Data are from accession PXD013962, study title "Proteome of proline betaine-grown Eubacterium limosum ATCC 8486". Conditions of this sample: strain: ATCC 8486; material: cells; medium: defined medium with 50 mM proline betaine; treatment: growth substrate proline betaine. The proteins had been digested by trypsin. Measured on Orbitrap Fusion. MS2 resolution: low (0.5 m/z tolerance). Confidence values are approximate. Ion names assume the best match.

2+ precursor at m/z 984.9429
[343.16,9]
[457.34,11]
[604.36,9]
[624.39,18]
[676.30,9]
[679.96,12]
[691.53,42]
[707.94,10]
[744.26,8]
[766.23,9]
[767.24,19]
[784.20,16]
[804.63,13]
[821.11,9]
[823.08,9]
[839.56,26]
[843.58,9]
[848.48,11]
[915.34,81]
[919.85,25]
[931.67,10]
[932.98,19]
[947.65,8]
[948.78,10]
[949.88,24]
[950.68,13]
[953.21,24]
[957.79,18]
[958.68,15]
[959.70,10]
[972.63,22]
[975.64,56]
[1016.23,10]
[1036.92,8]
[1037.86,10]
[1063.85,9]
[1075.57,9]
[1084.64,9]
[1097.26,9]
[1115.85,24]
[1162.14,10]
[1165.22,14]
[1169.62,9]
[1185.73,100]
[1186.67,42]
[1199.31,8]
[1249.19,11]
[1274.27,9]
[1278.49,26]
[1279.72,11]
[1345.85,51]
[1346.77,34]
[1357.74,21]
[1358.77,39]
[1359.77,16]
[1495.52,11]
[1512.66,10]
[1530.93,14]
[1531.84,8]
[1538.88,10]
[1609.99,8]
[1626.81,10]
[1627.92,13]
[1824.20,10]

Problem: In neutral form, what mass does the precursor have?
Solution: That works out to 1967.871 Da: (m/z − 1.00728) × 2.

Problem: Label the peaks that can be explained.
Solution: 457.34 y4, 604.36 y5, 624.39 b5, 691.53 y6, 766.23 b6-H2O or y14++, 767.24 b6-NH3, 784.20 b6, 804.63 y7, 839.56 y15++, 975.64 y9, 1185.73 y11, 1186.67 y11 isotope, 1278.49 b11, 1345.85 y12, 1346.77 y12 isotope, 1512.66 b13, 1530.93 y14, 1531.84 y14 isotope, 1626.81 b14

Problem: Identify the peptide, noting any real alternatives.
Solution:
* MC(cam)M(ox)NAC(cam)PLGNISFNPVK [fairly high]

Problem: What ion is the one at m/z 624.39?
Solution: The annotation at m/z 624.39 is b5, which stands for the first 5 residues (MCMNA), charge 1+.

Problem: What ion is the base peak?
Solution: The ion observed at m/z 1185.73 is y11. It represents the last 11 residues (PLGNISFNPVK), charge 1+.

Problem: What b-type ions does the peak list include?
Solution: b5, b6, b11, b13 and b14.

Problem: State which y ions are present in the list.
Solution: y4, y5, y6, y7, y9, y11, y12, y14 and y15.